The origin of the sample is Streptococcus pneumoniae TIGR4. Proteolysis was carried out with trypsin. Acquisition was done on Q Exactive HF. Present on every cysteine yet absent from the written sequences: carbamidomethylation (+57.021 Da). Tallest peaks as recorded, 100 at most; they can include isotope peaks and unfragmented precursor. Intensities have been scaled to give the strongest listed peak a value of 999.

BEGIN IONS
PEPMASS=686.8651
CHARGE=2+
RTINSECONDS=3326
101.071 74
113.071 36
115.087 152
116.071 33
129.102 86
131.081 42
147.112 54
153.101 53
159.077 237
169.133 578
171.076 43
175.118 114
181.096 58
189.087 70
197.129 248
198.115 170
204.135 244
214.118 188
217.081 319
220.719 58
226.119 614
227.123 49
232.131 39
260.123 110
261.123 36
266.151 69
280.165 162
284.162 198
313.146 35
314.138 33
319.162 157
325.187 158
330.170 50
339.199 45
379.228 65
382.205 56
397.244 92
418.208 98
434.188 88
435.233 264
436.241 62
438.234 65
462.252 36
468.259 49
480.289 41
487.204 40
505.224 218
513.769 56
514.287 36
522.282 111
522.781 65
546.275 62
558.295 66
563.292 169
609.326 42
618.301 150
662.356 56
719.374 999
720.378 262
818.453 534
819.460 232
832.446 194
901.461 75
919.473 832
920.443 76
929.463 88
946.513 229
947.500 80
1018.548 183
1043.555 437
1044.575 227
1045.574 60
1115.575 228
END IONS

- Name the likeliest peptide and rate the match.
  TDLPQVGVQPYR
Estimated confidence: confident, 99%
Other candidates: -

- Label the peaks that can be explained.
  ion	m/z
y1 +R	175.118
y3 +PY	435.233
y4 +Q	563.292
y5 +V	662.356
y6 +G	719.374
y7 +V	818.453
y8 +Q	946.513
y9 +P	1043.555
y9^2	522.282
b2 +TD	217.081
y3-17	418.208
y9-17^2	513.769
a2	189.087
int PQV	325.187
int LPQ	339.199
int PQVG	382.205
imm Q	101.071
y9^2+i	522.781
y6+i	720.378
y7+i	819.460
Probable co-eluting peptide: TGTPVSLTLADDGK/2 at m/z 687.86, with y1 147.112, y2 204.135, b3 260.123, y3 319.162, y4 434.188, y5 505.224, y6 618.301, y9 919.473